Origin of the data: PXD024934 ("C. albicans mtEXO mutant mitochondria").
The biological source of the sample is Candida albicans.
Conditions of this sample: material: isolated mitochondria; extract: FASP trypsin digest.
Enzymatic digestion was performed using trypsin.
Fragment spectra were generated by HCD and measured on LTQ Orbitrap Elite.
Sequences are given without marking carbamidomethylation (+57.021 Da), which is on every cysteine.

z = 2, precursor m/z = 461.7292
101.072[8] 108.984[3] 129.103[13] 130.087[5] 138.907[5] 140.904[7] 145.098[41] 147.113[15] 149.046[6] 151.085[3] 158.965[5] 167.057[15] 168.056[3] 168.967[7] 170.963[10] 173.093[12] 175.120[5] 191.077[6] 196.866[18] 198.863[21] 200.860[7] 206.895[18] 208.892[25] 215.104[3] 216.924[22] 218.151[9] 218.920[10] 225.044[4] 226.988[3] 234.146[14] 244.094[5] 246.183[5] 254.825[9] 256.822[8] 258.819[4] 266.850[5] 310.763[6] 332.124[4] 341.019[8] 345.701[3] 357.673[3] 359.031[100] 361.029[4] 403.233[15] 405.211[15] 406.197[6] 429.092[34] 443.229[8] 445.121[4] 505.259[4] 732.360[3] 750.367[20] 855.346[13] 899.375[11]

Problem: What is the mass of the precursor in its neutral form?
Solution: 921.444 Da, obtained as 2 × (m/z − 1.00728).

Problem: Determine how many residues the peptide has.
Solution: It has 10 residues.

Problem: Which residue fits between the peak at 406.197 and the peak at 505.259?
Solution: The difference is 99.062, which corresponds to valine (V), residue mass 99.068.

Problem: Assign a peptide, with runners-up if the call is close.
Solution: TAGSTVGDSK
P(correct): 99%

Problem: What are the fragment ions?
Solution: 129.103 y1-H2O, 130.087 y1-NH3, 145.098 a2, 147.113 y1, 173.093 b2, 234.146 y2, 406.197 y4, 505.259 y5, 732.360 y8-H2O, 750.367 y8